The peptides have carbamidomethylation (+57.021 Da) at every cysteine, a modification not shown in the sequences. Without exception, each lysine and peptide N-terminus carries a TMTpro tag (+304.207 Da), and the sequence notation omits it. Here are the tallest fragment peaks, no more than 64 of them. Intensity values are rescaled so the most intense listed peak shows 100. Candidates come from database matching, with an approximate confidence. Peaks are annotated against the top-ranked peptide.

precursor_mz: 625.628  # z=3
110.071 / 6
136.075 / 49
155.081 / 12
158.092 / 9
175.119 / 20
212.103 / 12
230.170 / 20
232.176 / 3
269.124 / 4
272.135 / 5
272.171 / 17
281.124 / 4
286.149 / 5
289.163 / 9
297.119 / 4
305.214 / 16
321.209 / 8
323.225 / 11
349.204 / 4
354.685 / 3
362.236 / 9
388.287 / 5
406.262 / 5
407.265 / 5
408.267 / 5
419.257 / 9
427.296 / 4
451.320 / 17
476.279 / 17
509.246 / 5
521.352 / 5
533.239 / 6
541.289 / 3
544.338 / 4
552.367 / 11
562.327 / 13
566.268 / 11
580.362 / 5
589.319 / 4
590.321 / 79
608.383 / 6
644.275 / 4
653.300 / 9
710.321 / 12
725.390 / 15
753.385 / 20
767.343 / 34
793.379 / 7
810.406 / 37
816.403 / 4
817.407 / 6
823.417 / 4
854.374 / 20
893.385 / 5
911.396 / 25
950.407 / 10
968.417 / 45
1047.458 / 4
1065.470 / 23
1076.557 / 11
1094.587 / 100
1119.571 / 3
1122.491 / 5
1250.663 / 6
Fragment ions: 175.119 -> y1+, 289.163 -> y3+, 509.246 -> y5+, 566.268 -> y6+, 653.300 -> y7+, 710.321 -> y8+, 767.343 -> y9+, 854.374 -> y10+, 911.396 -> y11+, 968.417 -> y12+, 1065.470 -> y13+, 533.239 -> y13++, 1122.491 -> y14+, 362.236 -> b1+, 419.257 -> b2+, 476.279 -> b3+, 590.321 -> b4+, 753.385 -> b5+, 810.406 -> b6+, 158.092 -> y1-NH3+, 272.135 -> y3-NH3+, 893.385 -> y11-H2O+, 950.407 -> y12-H2O+, 1047.458 -> y13-H2O+, 793.379 -> b6-NH3+, 562.327 -> a4+, 725.390 -> a5+, 155.081 -> GP internal, 212.103 -> GPG internal, 269.124 -> GPGG internal, 136.075 -> imm. Y, 305.214 -> intact tag
Candidate: GGGNYGPGGSGGSGGYGGR (confident, 99%)
Molecular formula: C71[13C]7H116N24[15N]2O28; Theoretical neutral mass: 1873.8628 Da; Cleavages seen: 16 of 18; Species: Mus musculus; Observed mass: 1873.862 Da; Residues whose order the peaks leave open: G15-Y16

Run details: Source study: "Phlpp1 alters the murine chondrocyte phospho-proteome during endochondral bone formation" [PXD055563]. Sample origin: Mus musculus. The sample: material: chondrocytes; extract: total protein (unenriched); fraction: 07. The peptides come from proteins digested with trypsin. Run on Orbitrap Fusion Lumos.